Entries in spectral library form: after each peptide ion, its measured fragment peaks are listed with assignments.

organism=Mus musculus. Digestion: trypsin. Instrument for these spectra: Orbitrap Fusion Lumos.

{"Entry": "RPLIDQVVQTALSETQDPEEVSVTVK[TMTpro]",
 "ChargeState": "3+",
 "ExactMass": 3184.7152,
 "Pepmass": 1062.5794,
 "masses": [1894.978, 1550.849, 1522.854, 1421.807, 1334.776, 1306.781, 1291.738, 1221.691, 1193.695, 1150.657, 1132.644, 1122.661, 1049.607, 1021.614, 936.603, 921.550, 893.554, 837.534, 822.482, 794.486, 750.503, 723.413, 651.435, 595.355, 578.328, 550.387, 480.329, 455.213, 451.319, 356.145, 345.140, 323.224, 305.214, 244.092, 230.170, 230.113, 227.102, 213.086, 212.102, 199.107],
 "heights": [31, 14, 17, 9, 26, 31, 19, 39, 20, 16, 29, 15, 25, 12, 17, 55, 20, 67, 43, 26, 27, 19, 90, 69, 9, 46, 8, 20, 100, 66, 13, 9, 17, 9, 26, 14, 38, 10, 13, 12],
 "ann": ["b17", "b14", "a14", "b13", "b12", "a12", "y9", "b11", "a11", "b10", "b10-H2O", "a10", "b9", "a9", "y6", "b8", "a8", "y5", "b7", "a7", "y4", "b6", "y3", "b5", "b5-NH3", "y2", "b4", "internal PEEV", "y1", "internal PEE", "internal TQD", "", "tag ion", "internal DQ", "", "internal QT", "internal PE", "internal DP", "internal QT-H2O", "internal PE-CO"]}
Confidence: 0.99

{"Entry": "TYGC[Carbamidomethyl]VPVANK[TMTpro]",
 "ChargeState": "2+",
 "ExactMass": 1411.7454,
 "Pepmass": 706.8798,
 "masses": [1256.697, 832.519, 815.492, 748.422, 735.467, 665.413, 636.399, 565.362, 482.169, 454.175, 451.319, 434.256, 416.763, 404.282, 391.160, 388.287, 381.122, 376.251, 339.166, 338.181, 322.240, 322.139, 319.165, 305.214, 304.129, 291.170, 290.113, 268.165, 265.117, 237.123, 232.111, 230.170, 226.118, 218.059, 197.128, 190.064, 175.119, 169.133, 136.075, 110.071],
 "heights": [25, 85, 7, 8, 19, 8, 67, 39, 7, 8, 51, 9, 6, 7, 32, 21, 9, 7, 15, 7, 7, 22, 8, 34, 9, 8, 13, 6, 61, 100, 10, 35, 8, 28, 19, 7, 10, 30, 21, 7],
 "ann": ["", "y5", "y5-NH3", "", "y4", "", "y3", "y2", "b4", "a4", "y1", "", "y5++", "", "", "", "internal YGC[Carbamidomethyl]", "", "", "", "", "b3", "", "tag ion", "b3-H2O", "", "", "internal PVA", "b2", "a2", "", "", "", "internal GC[Carbamidomethyl]", "internal VP", "internal GC[Carbamidomethyl]-CO", "", "internal VP-CO", "immonium Y", ""]}
Confidence: 0.99